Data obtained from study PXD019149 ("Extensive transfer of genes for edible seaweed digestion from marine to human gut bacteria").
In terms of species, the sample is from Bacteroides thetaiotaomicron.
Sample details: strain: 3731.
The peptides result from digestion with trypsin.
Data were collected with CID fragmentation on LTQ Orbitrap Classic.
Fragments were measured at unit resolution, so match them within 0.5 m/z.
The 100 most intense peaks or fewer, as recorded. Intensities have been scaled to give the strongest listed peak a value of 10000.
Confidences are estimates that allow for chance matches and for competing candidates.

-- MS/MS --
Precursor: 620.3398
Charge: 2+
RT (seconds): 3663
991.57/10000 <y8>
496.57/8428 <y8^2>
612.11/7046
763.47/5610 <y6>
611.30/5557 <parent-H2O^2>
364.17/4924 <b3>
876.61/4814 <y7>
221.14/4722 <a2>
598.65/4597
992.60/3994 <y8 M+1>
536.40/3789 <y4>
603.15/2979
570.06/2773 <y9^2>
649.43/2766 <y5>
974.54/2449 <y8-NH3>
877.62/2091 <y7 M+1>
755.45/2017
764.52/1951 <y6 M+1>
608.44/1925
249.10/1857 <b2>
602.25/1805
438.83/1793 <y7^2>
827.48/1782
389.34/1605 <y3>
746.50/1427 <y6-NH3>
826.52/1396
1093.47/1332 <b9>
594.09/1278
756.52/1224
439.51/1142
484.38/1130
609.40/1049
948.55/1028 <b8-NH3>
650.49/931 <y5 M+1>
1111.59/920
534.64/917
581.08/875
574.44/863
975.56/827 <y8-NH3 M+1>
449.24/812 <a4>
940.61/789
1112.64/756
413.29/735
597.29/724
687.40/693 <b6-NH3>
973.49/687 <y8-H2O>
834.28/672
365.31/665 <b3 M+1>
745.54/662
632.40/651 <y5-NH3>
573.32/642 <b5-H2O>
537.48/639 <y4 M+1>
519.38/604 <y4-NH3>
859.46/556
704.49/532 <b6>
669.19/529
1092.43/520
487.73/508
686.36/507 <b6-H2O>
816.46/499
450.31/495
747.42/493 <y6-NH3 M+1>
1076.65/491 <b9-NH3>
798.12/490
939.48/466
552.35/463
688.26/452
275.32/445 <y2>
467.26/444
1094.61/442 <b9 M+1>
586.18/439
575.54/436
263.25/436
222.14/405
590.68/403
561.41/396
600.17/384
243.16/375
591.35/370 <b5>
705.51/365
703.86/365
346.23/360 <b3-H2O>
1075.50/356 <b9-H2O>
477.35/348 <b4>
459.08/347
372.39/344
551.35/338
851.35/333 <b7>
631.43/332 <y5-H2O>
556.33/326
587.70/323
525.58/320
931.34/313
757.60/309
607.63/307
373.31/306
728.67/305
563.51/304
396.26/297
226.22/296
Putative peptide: TFDLNLFNKK (secure)
Modified residues: none
Elemental formula: C58H90N14O16
Monoisotopic mass: 1238.6659 Da
Error: -0.7 ppm
Explained intensity: 62%
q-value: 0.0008
Protein match: Large ribosomal subunit protein bL28 (rpmB, Q8A999)
Order not shown by the fragments: none